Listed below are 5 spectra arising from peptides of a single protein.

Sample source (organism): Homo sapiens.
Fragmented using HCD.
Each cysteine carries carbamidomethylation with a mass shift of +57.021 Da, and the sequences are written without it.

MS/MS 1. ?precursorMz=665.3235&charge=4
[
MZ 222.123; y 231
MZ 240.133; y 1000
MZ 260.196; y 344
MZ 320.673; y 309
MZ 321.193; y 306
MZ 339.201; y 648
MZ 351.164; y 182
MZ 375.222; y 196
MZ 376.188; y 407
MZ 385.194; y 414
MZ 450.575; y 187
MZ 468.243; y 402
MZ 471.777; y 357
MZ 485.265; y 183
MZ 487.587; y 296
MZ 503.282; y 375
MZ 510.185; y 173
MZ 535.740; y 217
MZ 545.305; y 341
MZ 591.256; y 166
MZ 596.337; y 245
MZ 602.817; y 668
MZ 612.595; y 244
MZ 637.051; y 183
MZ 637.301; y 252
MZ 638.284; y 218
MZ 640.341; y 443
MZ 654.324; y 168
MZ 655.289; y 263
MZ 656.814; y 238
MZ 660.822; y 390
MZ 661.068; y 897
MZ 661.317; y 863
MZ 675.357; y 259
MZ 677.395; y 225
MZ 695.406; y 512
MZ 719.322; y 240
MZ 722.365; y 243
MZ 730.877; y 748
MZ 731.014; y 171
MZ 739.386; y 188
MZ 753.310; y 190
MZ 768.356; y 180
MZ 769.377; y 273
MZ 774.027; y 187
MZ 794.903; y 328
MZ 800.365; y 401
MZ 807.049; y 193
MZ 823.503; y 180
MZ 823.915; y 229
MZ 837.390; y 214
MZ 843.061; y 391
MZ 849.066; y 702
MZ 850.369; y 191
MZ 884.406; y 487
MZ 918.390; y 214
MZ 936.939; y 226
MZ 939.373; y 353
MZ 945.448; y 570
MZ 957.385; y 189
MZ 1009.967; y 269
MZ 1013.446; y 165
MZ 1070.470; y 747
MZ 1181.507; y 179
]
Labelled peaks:
- y2 +KI, 260.196
- y3 +D, 375.222
- y4 +Q, 503.282
- y5 +H, 640.341
- y5 2+, 320.673
- y6 +E, 769.377
- y6 2+, 385.194
- y7 +D, 884.406
- y8 +E, 1013.446
- y9 +G, 1070.470
- y9 2+, 535.740
- y15 2+, 918.390
- y15 3+, 612.595
- y16 3+ +K, 655.289
- y18 3+ +KV, 731.014
- y19 3+ +E, 774.027
- y20 3+ +V, 807.049
- b2 +[Gln->pyro-Glu]-QK, 240.133
- b3 +V, 339.201
- b4 +E, 468.243
- b5 +K, 596.337
- b6 +V, 695.406
- b7 +K, 823.503
- b9 2+ +HE, 545.305
- b10 2+ +D, 602.817
- b12 2+ +QQ, 730.877
- b12 3+, 487.587
- b13 2+ +Q, 794.903
- b16 2+ +GED, 945.448
- b17 2+ +E, 1009.967
- b20 3+ +HQD, 800.365
- b21 3+ +K, 843.061
- y4-H2O, 485.265
- y6-H2O 2+, 376.188
- y10-NH3, 1181.507
- y10-NH3 2+, 591.256
- b2-H2O, 222.123
- b3-H2O, 321.193
- b6-H2O, 677.395
- b8-H2O 2+, 471.777
- b12-NH3 2+, 722.365
- b16-NH3 2+, 936.939
- precursor-H2O 4+, 660.822
- precursor-NH3 4+, 661.068
- precursor-NH3 4+ isotope, 661.317
Likeliest peptide: [Gln->pyro-Glu]-QKVEKVKHEDQQQGEDEHQDKI [confident]

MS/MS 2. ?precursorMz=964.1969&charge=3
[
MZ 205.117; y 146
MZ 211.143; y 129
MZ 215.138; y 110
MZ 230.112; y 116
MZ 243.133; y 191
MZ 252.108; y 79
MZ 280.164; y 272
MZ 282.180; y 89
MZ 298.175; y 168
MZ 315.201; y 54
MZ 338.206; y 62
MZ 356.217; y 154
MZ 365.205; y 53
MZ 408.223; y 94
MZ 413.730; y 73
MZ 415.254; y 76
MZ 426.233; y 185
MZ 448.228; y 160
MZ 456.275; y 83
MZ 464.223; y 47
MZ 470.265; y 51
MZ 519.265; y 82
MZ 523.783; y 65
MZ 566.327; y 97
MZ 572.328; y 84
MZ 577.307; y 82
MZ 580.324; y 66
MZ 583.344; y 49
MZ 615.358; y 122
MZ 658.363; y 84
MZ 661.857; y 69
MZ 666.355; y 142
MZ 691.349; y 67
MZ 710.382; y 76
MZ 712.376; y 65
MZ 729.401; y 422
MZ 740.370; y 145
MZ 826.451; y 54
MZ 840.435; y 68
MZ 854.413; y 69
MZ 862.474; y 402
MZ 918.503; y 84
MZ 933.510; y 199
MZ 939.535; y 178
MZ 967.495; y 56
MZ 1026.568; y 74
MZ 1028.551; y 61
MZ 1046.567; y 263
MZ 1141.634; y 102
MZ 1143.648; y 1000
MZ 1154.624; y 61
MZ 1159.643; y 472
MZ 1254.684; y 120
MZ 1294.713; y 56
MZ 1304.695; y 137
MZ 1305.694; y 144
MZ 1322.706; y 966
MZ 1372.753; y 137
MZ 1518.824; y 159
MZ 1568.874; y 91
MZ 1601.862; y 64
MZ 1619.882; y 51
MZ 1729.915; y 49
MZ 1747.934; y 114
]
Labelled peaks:
- y2 +SV, 205.117
- y4 +PI, 415.254
- y6 +HN, 666.355
- y8 +PV, 862.474
- y9 +A, 933.510
- y11 +PL, 1143.648
- y11 2+, 572.328
- y13 +TQ, 1372.753
- y15 +PV, 1568.874
- y21 2+, 1154.624
- b2 +EL, 243.133
- b3 +L, 356.217
- b5 +LN, 583.344
- b8 +PTH, 918.503
- b9 +Q, 1046.567
- b9 2+, 523.783
- b10 +I, 1159.643
- b10 2+, 580.324
- b11 +Y, 1322.706
- b11 2+, 661.857
- b12 2+ +P, 710.382
- b13 +V, 1518.824
- b14 +T, 1619.882
- b15 +Q, 1747.934
- y12-NH3, 1254.684
- b3-H2O, 338.206
- b9-H2O, 1028.551
- b10-H2O, 1141.634
- b11-H2O, 1304.695
- b14-H2O, 1601.862
- b15-H2O, 1729.915
- a2, 215.138
- a11, 1294.713
- int(PL), 211.143
- int(TQ), 230.112
- int(HN), 252.108
- int(PVT-H2O), 280.164
- int(PLA), 282.180
- int(PVT), 298.175
- int(LNPT), 426.233
- int(PVHN), 448.228
- int(PTHQ), 464.223
- int(PTHQI), 577.307
- int(PLAPVH), 615.358
- int(PVHNPI), 658.363
- int(PTHQIY), 740.370
- b11-H2O isotope, 1305.694
Likeliest peptide: ELLLNPTHQIYPVTQPLAPVHNPISV [confident]

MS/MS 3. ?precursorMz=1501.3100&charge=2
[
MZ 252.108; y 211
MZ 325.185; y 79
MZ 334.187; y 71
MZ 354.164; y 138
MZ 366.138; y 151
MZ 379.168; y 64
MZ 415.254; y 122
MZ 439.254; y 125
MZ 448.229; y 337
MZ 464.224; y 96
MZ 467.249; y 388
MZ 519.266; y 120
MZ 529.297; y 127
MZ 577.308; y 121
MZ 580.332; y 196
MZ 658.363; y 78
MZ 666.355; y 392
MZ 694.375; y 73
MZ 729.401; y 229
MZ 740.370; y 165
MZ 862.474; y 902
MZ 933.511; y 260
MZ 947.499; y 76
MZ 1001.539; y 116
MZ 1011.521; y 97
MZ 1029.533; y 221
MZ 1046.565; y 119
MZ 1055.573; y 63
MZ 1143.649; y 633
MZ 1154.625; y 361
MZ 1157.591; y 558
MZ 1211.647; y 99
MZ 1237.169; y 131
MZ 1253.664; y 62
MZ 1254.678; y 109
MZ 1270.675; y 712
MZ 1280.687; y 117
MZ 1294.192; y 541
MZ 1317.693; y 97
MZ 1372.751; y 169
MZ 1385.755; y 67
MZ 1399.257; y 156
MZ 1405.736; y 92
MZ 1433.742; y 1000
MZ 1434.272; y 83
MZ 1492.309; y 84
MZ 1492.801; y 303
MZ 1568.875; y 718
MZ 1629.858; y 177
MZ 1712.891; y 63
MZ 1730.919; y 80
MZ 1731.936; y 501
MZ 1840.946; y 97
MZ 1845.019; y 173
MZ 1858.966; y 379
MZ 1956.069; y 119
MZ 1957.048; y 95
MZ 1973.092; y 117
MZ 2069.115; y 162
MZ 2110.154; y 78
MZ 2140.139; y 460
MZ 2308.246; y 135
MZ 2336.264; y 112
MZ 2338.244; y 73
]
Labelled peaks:
- y4, 415.254
- y5 +N, 529.297
- y6 +H, 666.355
- y8 +PV, 862.474
- y9 +A, 933.511
- y11 +PL, 1143.649
- y13 +TQ, 1372.751
- y15 +PV, 1568.875
- y16 +Y, 1731.936
- y17 +I, 1845.019
- y18 +Q, 1973.092
- y19 +H, 2110.154
- y19 2+, 1055.573
- y21 +PT, 2308.246
- y21 2+, 1154.625
- y22 2+ +N, 1211.647
- b3 +[Gln->pyro-Glu]-QEL, 354.164
- b4 +L, 467.249
- b5 +L, 580.332
- b6 +N, 694.375
- b9 +PTH, 1029.533
- b10 +Q, 1157.591
- b11 +I, 1270.675
- b12 +Y, 1433.742
- b14 +PV, 1629.858
- b15 +T, 1730.919
- b16 +Q, 1858.966
- b18 +PL, 2069.115
- b19 +A, 2140.139
- b21 +PV, 2336.264
- b22 2+ +H, 1237.169
- b23 2+ +N, 1294.192
- b25 2+ +PI, 1399.257
- y12-NH3, 1254.678
- y18-NH3, 1956.069
- y19-H2O 2+, 1046.565
- b9-H2O, 1011.521
- b15-H2O, 1712.891
- b16-H2O, 1840.946
- a4, 439.254
- a9, 1001.539
- a12, 1405.736
- precursor-H2O 2+, 1492.309
- precursor-NH3 2+, 1492.801
- int(HN), 252.108
- int(LNP), 325.185
- int(PVH), 334.187
- int(PVHN), 448.229
- int(PTHQ), 464.224
- int(PTHQI), 577.308
- int(PVHNPI), 658.363
- int(PTHQIY), 740.370
Likeliest peptide: [Gln->pyro-Glu]-QELLLNPTHQIYPVTQPLAPVHNPISV [confident]

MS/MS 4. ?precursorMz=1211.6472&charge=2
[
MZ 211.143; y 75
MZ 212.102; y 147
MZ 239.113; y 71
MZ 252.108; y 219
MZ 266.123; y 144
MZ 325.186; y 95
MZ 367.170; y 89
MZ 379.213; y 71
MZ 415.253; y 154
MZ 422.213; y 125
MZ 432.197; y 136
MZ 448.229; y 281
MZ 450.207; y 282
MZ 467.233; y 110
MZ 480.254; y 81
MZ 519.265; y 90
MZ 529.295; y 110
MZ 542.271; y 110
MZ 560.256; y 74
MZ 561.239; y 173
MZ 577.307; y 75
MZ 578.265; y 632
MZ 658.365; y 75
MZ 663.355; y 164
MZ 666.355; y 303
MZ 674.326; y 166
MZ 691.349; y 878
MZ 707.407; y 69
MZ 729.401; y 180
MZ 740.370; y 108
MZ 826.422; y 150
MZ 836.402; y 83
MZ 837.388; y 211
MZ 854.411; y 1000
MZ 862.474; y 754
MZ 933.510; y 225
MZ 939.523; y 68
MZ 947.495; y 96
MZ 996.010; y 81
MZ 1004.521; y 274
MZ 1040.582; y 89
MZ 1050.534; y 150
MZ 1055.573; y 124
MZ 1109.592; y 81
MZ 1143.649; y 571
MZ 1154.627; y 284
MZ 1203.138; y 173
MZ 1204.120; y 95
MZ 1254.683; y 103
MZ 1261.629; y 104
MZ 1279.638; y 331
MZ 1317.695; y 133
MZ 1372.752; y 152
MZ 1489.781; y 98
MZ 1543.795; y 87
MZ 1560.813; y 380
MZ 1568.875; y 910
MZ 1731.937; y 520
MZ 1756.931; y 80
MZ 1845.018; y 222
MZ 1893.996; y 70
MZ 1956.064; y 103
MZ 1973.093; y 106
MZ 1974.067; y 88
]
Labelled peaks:
- y4, 415.253
- y5 +N, 529.295
- y6 +H, 666.355
- y8 +PV, 862.474
- y9 +A, 933.510
- y11 +PL, 1143.649
- y13 +TQ, 1372.752
- y15 +PV, 1568.875
- y16 +Y, 1731.937
- y17 +I, 1845.018
- y18 +Q, 1973.093
- y19 2+ +H, 1055.573
- y21 2+ +PT, 1154.627
- b2 +NP, 212.102
- b4 +TH, 450.207
- b5 +Q, 578.265
- b6 +I, 691.349
- b7 +Y, 854.411
- b9 +PV, 1050.534
- b11 +TQ, 1279.638
- b13 +PL, 1489.781
- b14 +A, 1560.813
- b16 +PV, 1756.931
- b17 +H, 1893.996
- b17 2+, 947.495
- b18 2+ +N, 1004.521
- b20 2+ +PI, 1109.592
- y12-NH3, 1254.683
- y18-NH3, 1956.064
- b4-H2O, 432.197
- b5-H2O, 560.256
- b5-NH3, 561.239
- b6-NH3, 674.326
- b7-H2O, 836.402
- b7-NH3, 837.388
- b11-H2O, 1261.629
- b14-NH3, 1543.795
- b18-NH3 2+, 996.010
- a4, 422.213
- a6, 663.355
- a7, 826.422
- precursor-NH3 2+, 1203.138
- int(PL), 211.143
- int(TH), 239.113
- int(HN), 252.108
- int(HQ), 266.123
- int(NPI), 325.186
- int(THQ), 367.170
- int(PVHN), 448.229
- int(THQI), 480.254
- int(HQIY), 542.271
- int(PTHQI), 577.307
- int(PVHNPI), 658.365
- int(PTHQIY), 740.370
Likeliest peptide: NPTHQIYPVTQPLAPVHNPISV [confident]

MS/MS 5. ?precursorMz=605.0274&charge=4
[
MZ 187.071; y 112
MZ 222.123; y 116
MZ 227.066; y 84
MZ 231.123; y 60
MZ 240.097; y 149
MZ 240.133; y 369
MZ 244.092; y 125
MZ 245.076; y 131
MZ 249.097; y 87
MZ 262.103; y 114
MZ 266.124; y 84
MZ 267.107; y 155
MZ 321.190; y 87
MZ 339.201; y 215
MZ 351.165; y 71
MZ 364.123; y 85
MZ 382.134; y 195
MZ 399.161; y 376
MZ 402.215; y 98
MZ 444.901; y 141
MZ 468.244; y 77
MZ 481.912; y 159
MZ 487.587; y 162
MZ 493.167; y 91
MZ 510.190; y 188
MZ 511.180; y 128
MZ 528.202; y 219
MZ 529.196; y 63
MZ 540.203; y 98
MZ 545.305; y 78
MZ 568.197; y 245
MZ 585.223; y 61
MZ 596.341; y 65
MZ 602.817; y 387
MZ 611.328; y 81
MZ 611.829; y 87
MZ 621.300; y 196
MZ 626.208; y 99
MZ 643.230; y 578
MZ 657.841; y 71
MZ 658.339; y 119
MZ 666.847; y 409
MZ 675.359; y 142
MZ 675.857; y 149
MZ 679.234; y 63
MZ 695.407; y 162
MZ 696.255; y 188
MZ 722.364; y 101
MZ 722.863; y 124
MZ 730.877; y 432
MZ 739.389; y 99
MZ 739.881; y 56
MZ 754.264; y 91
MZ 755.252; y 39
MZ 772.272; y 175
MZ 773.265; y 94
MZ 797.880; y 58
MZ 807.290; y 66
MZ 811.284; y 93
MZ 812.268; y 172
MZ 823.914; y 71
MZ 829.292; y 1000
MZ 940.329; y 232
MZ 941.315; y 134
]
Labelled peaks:
- y2 +QD, 262.103
- y3 +H, 399.161
- y4 +E, 528.202
- y5 +D, 643.230
- y6 +E, 772.272
- y7 +G, 829.292
- b2 +[Gln->pyro-Glu]-QK, 240.133
- b3 +V, 339.201
- b4 +E, 468.244
- b5 +K, 596.341
- b6 +V, 695.407
- b9 2+ +KHE, 545.305
- b10 2+ +D, 602.817
- b10 3+, 402.215
- b11 2+ +Q, 666.847
- b11 3+, 444.901
- b12 2+ +Q, 730.877
- b12 3+, 487.587
- y2-H2O, 244.092
- y2-NH3, 245.076
- y3-NH3, 382.134
- y4-H2O, 510.190
- y4-NH3, 511.180
- y5-NH3, 626.208
- y6-H2O, 754.264
- y6-NH3, 755.252
- y7-H2O, 811.284
- y7-NH3, 812.268
- y8-NH3, 940.329
- b2-H2O, 222.123
- b3-H2O, 321.190
- b11-H2O 2+, 657.841
- b11-NH3 2+, 658.339
- b12-NH3 2+, 722.364
- int(GE), 187.071
- int(HE-H2O), 249.097
- int(HQ), 266.124
- int(HE), 267.107
- b12-NH3 2+ isotope, 722.863
Likeliest peptide: [Gln->pyro-Glu]-QKVEKVKHEDQQQGEDEHQD [confident]

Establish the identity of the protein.
Beta-casein (CSN2, P05814).

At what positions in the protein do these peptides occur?
QKVEKVKHEDQQQGEDEHQD (34-53), QKVEKVKHEDQQQGEDEHQDKI (34-55), QELLLNPTHQIYPVTQPLAPVHNPISV (200-226), ELLLNPTHQIYPVTQPLAPVHNPISV (201-226), NPTHQIYPVTQPLAPVHNPISV (205-226).

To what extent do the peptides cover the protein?
They account for 49 of the protein's 226 residues (22%).